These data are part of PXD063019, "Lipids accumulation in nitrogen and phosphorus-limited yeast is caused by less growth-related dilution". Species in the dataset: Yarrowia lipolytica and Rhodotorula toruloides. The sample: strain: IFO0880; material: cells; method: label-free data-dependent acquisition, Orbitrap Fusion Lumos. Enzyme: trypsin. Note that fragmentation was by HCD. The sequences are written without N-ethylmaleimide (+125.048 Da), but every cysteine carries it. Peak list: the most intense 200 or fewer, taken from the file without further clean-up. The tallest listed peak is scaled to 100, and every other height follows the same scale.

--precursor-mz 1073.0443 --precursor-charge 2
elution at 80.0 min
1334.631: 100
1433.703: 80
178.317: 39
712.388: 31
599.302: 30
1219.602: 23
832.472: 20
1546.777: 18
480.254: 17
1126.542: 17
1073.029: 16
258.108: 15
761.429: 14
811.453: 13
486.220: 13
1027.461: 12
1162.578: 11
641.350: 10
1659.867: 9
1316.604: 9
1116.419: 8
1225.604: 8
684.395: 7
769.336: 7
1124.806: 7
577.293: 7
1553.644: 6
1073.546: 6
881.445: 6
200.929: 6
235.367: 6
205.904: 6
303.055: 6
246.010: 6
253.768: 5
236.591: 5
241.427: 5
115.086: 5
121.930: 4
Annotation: [(480.254, "y4"), (761.429, "y7 +PAI"), (832.472, "y8 +A"), (1162.578, "y11 +NTD"), (1219.602, "y12 +G"), (1334.631, "y13 +D"), (1433.703, "y14 +V"), (1546.777, "y15 +L"), (1659.867, "y16 +L"), (258.108, "b3 +AAD"), (486.220, "b5 +VE"), (599.302, "b6 +L"), (712.388, "b7 +L"), (811.453, "b8 +V"), (1316.604, "y13-H2O"), (115.086, "a2"), (684.395, "a7")]
Likeliest peptide: AADVELLVDGNTDAPAISFAR
ID confidence: 99%
Alternatives: none found
Theoretical neutral mass: 2144.0750 Da
Explained intensity: 68%
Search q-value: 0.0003
Measured neutral mass: 2144.074 Da
Residues the ladder does not order: A1-D3, V4-E5, N11-D13, P15-I17, S18-R21